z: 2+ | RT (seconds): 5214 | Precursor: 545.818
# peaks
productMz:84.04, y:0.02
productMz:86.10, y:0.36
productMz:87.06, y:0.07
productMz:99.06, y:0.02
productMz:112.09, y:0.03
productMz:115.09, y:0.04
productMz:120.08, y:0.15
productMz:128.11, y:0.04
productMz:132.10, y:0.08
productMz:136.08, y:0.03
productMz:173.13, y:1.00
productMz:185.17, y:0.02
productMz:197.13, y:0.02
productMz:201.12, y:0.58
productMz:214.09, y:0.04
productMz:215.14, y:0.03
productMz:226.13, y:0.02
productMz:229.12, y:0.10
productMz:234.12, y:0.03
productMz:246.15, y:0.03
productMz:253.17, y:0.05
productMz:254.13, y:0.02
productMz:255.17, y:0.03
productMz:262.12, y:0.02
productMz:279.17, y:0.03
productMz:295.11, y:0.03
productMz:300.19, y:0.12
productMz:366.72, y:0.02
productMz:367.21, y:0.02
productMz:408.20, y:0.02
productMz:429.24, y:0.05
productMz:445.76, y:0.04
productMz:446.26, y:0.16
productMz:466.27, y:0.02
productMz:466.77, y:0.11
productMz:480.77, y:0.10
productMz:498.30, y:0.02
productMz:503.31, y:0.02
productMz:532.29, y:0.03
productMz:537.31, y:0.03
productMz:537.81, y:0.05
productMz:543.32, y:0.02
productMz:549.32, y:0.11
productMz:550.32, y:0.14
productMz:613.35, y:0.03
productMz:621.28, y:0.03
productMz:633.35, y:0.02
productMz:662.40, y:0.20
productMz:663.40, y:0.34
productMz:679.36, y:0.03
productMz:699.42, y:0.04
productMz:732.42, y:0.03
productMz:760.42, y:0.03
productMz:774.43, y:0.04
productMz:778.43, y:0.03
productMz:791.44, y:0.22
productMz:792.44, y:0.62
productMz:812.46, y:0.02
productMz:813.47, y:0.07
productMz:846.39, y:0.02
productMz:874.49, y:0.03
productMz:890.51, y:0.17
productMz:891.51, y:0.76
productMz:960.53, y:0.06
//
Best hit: SLVEIRNFL
Reliability: 99%
Next best: none
Mods: none
Elemental formula: C50H83N13O14
Theoretical neutral mass: 1089.6182 Da
Share of listed intensity explained: 51%
Cleavages seen: 6 of 8
From protein: Large ribosomal subunit protein uL6 (RPL9, P32969)
Residues: 110-118
Species: Homo sapiens
Neutral mass: 1089.621 Da
Peaks accounted for: y1 at 132.10, y2 at 279.17, y4 at 549.32, y5 at 662.40, y6 at 791.44, y7 at 890.51, y7++ at 445.76, b2 at 201.12, b3 at 300.19, b4 at 429.24, b7 at 812.46, y4-NH3 at 532.29, a2 at 173.13, int. VE at 229.12, int. NF-CO at 234.12, int. NF at 262.12, int. VEIR at 498.30, Imm-E-H2O at 84.04, Imm-L/I at 86.10, Imm-N at 87.06, Imm-R-NH3 at 112.09, Imm-F at 120.08

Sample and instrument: Sample species: Homo sapiens. Experimental condition: run type: fraction series; strain: SK-N-MC expressing HLA-A*02:01; material: cells; health: Ewing sarcoma; treatment: interferon gamma; dose: 100 IU/mL; time: 24 h; extract: HLA class I peptides (bb7.2 immunoprecipitation); fraction: 4. There was no protease digestion in this experiment. The mass spectrometer used was Orbitrap Fusion, with HCD as the fragmentation method.